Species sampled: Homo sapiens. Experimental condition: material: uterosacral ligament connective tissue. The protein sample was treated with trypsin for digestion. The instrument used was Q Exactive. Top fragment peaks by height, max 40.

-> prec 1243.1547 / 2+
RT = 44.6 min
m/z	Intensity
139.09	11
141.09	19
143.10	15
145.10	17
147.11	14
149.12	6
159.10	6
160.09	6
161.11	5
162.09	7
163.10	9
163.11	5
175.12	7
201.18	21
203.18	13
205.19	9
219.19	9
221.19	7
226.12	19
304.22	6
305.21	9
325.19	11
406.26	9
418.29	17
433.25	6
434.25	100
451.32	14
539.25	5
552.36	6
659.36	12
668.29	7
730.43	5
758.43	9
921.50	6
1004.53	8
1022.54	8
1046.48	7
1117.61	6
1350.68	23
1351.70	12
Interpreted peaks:
| m/z | ion |
|---|---|
| 451.32 | y1 +K[+304.2054] |
| 552.36 | y2 +T |
| 1350.68 | y9 |
| 434.25 | b1 +[+304.2054]-E |
| 659.36 | b3 +PQ |
| 758.43 | b4 +V |
| 921.50 | b5 +Y |
| 1022.54 | b6 +T |
| 1004.53 | b6-H2O |
| 1117.61 | b7-H2O |
| 406.26 | a1 |
| 730.43 | a4 |
| 226.12 | int(PQ) |
| 325.19 | int(PQV) |
| 539.25 | int(PPSQE) |
| 305.21 | cleaved tag |
Leading candidate: [+304.2054]-EPQVYTLPPSQEEMTK[+304.2054]
ID confidence: 0.99
PTMs: an iTRAQ 8-plex tag on the N-terminus and an iTRAQ 8-plex tag on K16
Matched intensity: 51%
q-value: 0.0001